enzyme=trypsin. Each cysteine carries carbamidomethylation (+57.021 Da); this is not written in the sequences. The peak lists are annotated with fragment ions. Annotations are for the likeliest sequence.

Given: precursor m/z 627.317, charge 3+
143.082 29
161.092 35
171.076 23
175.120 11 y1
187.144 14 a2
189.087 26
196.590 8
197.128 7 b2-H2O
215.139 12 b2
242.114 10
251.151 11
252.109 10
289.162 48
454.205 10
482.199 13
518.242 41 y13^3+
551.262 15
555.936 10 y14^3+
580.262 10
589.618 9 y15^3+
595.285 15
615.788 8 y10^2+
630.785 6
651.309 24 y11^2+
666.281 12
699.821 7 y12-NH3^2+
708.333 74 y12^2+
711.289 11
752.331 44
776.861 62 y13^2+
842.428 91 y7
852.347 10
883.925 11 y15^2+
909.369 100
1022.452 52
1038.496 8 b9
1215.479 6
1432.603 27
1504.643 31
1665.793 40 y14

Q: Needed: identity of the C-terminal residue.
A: Arginine (R).

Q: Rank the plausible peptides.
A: ITIHNASWDYGGRHPR
Reliability: 99%